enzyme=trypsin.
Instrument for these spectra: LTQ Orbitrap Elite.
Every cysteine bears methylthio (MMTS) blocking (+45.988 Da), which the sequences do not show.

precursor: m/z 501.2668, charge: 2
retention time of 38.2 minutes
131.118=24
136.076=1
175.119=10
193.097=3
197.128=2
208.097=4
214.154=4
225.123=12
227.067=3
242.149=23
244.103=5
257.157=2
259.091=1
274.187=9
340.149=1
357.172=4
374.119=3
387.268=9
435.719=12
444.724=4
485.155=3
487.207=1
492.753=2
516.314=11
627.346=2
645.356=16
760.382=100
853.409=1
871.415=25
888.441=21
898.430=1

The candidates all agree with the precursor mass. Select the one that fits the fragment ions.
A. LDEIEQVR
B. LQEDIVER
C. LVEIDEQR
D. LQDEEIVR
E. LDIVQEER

Answer: D (LQDEEIVR).

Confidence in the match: confident, 99%
Labelled peaks:
175.119: y1+
214.154: a2+
225.123: b2-NH3+
242.149: b2+
257.157: y2-NH3+
259.091: EE internal
274.187: y2+
340.149: b3-NH3+
357.172: b3+
374.119: DEE internal
387.268: y3+
435.719: y7-H2O++
444.724: y7++
492.753: precursor-NH3++
516.314: y4+
627.346: y5-H2O+
645.356: y5+
760.382: y6+
871.415: y7-NH3+
888.441: y7+